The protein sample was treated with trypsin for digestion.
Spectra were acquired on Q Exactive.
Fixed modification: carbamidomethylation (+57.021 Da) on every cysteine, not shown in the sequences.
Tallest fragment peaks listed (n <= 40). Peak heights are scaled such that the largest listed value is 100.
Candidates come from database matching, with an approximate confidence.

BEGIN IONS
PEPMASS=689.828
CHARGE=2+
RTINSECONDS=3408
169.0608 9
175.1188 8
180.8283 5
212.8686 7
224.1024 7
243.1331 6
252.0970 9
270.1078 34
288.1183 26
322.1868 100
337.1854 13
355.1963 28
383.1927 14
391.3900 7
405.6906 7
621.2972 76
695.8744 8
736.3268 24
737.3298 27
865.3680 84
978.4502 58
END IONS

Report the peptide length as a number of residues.
12 residues in total.

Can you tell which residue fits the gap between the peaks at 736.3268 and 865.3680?
The distance between the peaks is 129.0412, which fits the residue mass of glutamate (E), 129.0426.

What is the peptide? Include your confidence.
  EGTLIEDSPDFR | 99%

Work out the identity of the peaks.
175.1188  y1
322.1868  y2
621.2972  y5
736.3268  y6
865.3680  y7
978.4502  y8
288.1183  b3
169.0608  b2-H2O
270.1078  b3-H2O
383.1927  b4-H2O
243.1331  internal IE

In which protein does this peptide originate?
Myopalladin (Mypn, Q5DTJ9), residues 468 to 479.